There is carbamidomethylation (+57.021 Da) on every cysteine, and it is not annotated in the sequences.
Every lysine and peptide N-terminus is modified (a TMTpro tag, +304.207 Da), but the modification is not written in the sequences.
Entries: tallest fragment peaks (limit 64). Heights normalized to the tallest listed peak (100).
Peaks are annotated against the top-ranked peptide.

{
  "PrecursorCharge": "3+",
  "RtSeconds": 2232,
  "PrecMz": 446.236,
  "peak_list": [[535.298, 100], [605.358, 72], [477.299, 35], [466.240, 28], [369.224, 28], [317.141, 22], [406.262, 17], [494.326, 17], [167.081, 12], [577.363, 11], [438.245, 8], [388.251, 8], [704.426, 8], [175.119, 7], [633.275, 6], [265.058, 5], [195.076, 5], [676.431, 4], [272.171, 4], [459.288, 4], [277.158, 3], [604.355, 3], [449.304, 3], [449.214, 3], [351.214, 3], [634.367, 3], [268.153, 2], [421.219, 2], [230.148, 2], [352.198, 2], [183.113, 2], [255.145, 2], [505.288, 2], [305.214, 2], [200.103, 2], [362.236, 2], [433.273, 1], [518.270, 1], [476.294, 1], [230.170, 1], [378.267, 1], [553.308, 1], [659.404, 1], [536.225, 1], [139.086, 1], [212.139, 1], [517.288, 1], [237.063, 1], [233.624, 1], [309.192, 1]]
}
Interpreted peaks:
y1 +R: 175.12
y2 +P: 272.17
y3 +P: 369.22
y4 +S[Phospho]: 536.23
y5 +P: 633.28
y5^2: 317.14
b1 +T: 406.26
b2 +A: 477.30
b3 +Q: 605.36
b4 +V: 704.43
y2-17: 255.15
y3-18: 351.21
y3-17: 352.20
y4-98: 438.25
y5-98: 535.30
y5-98^2: 268.15
y6-98: 634.37
b2-18: 459.29
a1: 378.27
a2: 449.30
a3: 577.36
a4: 676.43
internal AQ: 200.10
internal PS[Phospho]-28: 237.06
internal PS[Phospho]: 265.06
cleaved tag: 305.21
Putative IDs:
- TAQVPS[Phospho]PPR, probability 99%
Formula: C49[13C]7H95N14[15N]2O19P
Calculated mass: 1335.6873 Da
Protein: Apoptotic chromatin condensation inducer in the nucleus (ACIN1, Q9UKV3)
Measured neutral mass: 1335.686 Da
Order not fixed by the main ion series: none

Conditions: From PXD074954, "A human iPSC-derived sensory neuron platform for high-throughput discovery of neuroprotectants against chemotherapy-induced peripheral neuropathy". Sample: Homo sapiens. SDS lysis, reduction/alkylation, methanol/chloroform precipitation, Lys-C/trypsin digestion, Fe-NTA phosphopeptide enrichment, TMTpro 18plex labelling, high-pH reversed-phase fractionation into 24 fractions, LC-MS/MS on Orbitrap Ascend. The sample: run type: fraction series; extract: Fe-NTA phosphopeptide enrichment; fraction: 23. Enzyme used for proteolysis: trypsin. How were the spectra acquired? On Orbitrap Ascend, using HCD.